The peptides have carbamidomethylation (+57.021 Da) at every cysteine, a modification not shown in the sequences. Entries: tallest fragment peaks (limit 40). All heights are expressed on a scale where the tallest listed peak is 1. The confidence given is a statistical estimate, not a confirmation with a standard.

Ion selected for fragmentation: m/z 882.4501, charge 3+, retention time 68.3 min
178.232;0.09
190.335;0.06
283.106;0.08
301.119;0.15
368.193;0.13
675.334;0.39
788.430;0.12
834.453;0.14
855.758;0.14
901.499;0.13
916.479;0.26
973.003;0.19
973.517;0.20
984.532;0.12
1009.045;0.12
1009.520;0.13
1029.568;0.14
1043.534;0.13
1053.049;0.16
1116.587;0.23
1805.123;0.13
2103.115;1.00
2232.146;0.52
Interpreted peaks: 283.106 b3-H2O+; 301.119 b3+; 675.334 y5+; 788.430 y6+; 901.499 y7+; 916.479 y15++; 973.003 y16++; 1029.568 y8+; 1043.534 y18-NH3++; 1116.587 y19++; 2103.115 y18+; 2232.146 y19+
Interpretation: EGNIESALTMTNELLQLLPHHER [high]
PTMs: none
Molecular formula: C113H185N33O38S
Error: +0.2 ppm
Protein match: procollagen-proline 4-dioxygenase (PH4alphaEFB, Q9VA69)
Protein positions: 227-249
Organism: Drosophila melanogaster
Neutral mass: 2644.328 Da
Order taken from the database: E1-N3, S6-A7, T9-L15, P19-R23

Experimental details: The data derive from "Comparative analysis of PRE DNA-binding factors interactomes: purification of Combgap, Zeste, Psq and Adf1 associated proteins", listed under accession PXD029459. Sampled organism(s): Drosophila melanogaster. Protease: trypsin. Analysis was carried out on Orbitrap Fusion Lumos.